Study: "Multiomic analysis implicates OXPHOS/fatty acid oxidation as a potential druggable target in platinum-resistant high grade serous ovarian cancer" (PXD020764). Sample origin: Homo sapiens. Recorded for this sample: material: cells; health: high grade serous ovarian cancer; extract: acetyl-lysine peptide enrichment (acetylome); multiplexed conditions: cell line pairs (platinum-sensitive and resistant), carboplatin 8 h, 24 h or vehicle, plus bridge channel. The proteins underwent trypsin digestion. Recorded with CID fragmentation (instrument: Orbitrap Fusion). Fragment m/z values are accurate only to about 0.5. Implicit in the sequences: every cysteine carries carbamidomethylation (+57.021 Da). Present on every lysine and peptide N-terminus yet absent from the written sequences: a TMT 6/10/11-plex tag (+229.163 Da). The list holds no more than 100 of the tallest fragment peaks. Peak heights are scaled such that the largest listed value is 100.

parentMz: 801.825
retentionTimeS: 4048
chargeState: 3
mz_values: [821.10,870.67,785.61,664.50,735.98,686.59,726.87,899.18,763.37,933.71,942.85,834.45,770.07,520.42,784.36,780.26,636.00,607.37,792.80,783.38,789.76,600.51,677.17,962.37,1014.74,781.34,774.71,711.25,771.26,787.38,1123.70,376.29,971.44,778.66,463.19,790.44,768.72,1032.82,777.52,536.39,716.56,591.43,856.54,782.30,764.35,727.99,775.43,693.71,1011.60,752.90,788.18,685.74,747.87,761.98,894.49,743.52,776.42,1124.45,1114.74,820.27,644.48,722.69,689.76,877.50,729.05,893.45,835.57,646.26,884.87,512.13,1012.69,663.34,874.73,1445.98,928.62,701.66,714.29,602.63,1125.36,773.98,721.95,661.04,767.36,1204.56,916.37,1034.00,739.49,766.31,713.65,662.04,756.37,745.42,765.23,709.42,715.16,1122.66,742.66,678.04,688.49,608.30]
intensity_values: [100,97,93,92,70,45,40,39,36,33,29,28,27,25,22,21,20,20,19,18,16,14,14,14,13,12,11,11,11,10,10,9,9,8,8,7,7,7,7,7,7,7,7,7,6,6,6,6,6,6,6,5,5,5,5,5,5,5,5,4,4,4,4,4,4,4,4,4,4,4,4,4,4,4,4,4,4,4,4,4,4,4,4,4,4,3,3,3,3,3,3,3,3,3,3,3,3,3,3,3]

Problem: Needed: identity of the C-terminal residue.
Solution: Lysine, i.e. K.

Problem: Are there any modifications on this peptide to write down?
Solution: No.

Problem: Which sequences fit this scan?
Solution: SQGKVLQATVVAVGSGSK - almost certain, 99%

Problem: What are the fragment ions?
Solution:
mz,ion
376.29,y1
520.42,y3
600.51,b7++
607.37,y4
608.30,y4 isotope
636.00,b8++
664.50,y5
686.59,b9++
735.98,b10++
763.37,y6
764.35,y6 isotope
785.61,b11++
821.10,b12++
834.45,y7
835.57,y7 isotope
870.67,b13++
899.18,b14++
933.71,y8
942.85,b15++ or y15-H2O++
962.37,b16-H2O++
971.44,b16++ or y16-H2O++
1014.74,b17++
1445.98,y13

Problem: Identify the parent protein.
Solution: 10 kDa heat shock protein, mitochondrial (HSPE1, P61604), residues 37 to 54.

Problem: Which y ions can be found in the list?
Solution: y1, y3, y4, y5, y6, y7, y8 and y13.

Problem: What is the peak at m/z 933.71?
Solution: Peak m/z 933.71 -> y8: the last 8 residues (VAVGSGSK), charge 1+.